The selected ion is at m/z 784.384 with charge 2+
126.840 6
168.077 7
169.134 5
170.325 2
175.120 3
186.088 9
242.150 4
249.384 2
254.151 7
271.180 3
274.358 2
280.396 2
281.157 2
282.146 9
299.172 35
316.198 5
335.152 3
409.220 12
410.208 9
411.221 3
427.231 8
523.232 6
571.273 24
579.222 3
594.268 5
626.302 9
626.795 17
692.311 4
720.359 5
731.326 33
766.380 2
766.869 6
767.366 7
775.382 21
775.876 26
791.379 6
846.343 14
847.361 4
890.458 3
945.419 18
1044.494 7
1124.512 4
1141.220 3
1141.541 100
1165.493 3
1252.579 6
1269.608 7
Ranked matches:
* QGLQPVVDHATC[+57.0215]SR [99%]
Chemical formula: C64H106N22O22S
Share of listed intensity explained: 81%
Source protein: Chymotrypsin-C (CTRC, Q99895)
Species: Homo sapiens
Residues whose order the peaks leave open: V7-D8, T11-S13
Assigned peaks:
126.840 6 n/a
168.077 7 b2-H2O
169.134 5 n/a
170.325 2 n/a
175.120 3 y1
186.088 9 b2
242.150 4 internal LQ
249.384 2 n/a
254.151 7 n/a
271.180 3 a3
274.358 2 n/a
280.396 2 n/a
281.157 2 b3-H2O
282.146 9 b3-NH3
299.172 35 b3
316.198 5 n/a
335.152 3 n/a
409.220 12 b4-H2O
410.208 9 b4-NH3
411.221 3 n/a
427.231 8 b4
523.232 6 y4
571.273 24 y10^2
579.222 3 n/a
594.268 5 y5
626.302 9 y11-H2O^2
626.795 17 y11-NH3^2
692.311 4 n/a
720.359 5 y13^2
731.326 33 y6
766.380 2 n/a
766.869 6 n/a
767.366 7 n/a
775.382 21 parent-H2O^2
775.876 26 parent-NH3^2
791.379 6 n/a
846.343 14 n/a
847.361 4 n/a
890.458 3 n/a
945.419 18 y8
1044.494 7 y9
1124.512 4 y10-NH3
1141.220 3 n/a
1141.541 100 y10
1165.493 3 n/a
1252.579 6 y11-NH3
1269.608 7 y11

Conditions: Source species: Homo sapiens. Products resuspended in water, centrifuged into soluble and insoluble fractions; SDS boiling, bead-beating, FASP trypsin/LysC digestion, C18 cleanup; label-free DDA on Vanquish Neo nanoLC with EASY-Spray C18 column and Orbitrap Exploris 480. The protein sample was treated with trypsin for digestion. Note that the data were acquired on Orbitrap Exploris 480 with HCD fragmentation.